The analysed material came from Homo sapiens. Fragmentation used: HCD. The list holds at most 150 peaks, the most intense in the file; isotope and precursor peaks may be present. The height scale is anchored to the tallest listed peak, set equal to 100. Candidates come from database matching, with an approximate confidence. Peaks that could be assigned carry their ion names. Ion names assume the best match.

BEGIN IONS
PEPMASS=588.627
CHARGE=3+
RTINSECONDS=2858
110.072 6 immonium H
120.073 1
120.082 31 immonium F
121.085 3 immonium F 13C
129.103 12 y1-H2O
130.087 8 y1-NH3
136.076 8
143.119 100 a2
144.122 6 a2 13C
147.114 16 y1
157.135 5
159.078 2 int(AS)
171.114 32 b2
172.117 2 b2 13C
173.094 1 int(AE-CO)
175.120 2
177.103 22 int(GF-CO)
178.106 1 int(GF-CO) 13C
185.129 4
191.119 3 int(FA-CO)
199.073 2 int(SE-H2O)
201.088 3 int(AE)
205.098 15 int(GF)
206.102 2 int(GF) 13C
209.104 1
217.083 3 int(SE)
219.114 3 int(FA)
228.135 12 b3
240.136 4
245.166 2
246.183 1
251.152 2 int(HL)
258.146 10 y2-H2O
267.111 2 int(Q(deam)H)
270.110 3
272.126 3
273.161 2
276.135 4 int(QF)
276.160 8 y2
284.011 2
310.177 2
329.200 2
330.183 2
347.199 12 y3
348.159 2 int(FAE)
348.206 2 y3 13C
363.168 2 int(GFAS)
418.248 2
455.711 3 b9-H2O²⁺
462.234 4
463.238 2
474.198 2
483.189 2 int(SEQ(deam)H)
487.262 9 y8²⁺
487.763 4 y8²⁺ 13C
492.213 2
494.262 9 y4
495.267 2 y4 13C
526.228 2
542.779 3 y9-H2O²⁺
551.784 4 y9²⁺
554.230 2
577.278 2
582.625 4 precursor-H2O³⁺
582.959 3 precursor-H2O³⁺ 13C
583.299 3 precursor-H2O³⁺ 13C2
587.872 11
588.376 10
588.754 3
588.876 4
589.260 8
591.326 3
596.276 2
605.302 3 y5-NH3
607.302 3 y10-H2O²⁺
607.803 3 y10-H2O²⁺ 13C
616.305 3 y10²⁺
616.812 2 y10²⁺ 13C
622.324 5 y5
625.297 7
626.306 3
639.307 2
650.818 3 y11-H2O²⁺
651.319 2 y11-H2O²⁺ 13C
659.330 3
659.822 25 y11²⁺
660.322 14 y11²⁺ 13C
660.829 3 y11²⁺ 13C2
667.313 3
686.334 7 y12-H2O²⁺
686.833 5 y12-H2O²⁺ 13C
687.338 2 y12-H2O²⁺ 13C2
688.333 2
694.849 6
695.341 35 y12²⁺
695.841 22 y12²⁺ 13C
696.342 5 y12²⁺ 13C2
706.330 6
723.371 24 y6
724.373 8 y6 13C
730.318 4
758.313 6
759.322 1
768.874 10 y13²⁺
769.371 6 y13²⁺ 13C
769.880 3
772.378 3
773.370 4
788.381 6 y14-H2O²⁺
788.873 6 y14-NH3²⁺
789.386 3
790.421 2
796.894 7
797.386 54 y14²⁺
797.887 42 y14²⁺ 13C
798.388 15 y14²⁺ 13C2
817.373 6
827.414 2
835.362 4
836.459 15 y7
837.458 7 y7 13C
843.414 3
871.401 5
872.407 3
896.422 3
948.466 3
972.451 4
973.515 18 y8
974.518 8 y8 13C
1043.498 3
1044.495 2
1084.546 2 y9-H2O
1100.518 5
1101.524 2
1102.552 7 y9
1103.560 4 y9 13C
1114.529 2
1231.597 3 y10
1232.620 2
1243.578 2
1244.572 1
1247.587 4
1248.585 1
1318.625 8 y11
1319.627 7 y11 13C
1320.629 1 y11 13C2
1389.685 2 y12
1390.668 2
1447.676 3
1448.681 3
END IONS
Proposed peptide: GLGFASEQ(deam)HLTQFAEK (very high)
Molecular formula: C79H118N20O26; Theoretical neutral mass: 1762.8526 Da; Bond coverage: 14 of 15; Order not shown by the fragments: G1-L2